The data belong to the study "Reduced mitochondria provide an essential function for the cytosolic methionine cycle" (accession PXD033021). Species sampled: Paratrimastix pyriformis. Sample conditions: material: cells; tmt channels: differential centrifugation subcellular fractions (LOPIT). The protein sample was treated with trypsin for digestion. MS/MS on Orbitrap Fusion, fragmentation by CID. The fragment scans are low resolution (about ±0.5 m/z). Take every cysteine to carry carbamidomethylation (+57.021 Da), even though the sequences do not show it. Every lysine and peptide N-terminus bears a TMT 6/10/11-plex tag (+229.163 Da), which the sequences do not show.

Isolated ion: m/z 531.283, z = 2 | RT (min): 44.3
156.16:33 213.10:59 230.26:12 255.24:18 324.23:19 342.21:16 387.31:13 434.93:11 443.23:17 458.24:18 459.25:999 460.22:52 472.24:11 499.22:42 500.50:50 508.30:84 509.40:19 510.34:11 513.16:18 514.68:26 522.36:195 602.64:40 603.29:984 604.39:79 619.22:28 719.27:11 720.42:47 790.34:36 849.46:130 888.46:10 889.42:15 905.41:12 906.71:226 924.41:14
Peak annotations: [(603.29, "y5+"), (459.25, "b3+"), (790.34, "b6+"), (522.36, "parent-H2O++"), (460.22, "b3+ 13C"), (604.39, "y5+ 13C")]
Peptide: GGDPYAPR
Reliability: probable, 90%
Alternatives: nothing close
PTMs: only the fixed ones | Bonds covered: 2 of 7 | Source protein: RRM domain-containing protein (PAPYR_3030, A0ABQ8UNL8)